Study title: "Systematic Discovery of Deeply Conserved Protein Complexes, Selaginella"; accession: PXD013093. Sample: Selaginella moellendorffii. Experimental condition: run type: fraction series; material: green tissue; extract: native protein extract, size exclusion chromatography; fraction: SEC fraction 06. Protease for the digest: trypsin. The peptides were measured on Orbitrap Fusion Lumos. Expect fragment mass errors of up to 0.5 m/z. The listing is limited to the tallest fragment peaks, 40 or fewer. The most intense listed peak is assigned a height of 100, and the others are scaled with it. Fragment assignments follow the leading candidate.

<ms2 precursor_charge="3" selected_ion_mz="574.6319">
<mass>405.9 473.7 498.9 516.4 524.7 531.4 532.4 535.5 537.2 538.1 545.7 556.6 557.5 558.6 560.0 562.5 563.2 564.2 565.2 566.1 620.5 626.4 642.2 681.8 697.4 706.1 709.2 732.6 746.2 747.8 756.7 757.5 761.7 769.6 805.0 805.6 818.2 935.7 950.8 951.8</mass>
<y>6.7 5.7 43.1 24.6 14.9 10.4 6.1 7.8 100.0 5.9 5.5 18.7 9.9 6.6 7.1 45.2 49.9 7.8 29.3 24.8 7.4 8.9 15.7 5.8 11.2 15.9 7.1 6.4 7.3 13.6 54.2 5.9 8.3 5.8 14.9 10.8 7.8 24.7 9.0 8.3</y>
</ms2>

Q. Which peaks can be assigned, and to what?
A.
  626.4 y_5
  697.4 y_6 +A
  405.9 y_7(2+) +L
  642.2 y_11(2+)
  706.1 y_12(2+) +Q
  756.7 y_13(2+) +T
  805.0 y_14(2+) +P
  537.2 y_14(3+)
  681.8 b_12(2+)

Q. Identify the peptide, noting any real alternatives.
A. LPTQTELELAEHQGR - 99%

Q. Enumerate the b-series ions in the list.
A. b12.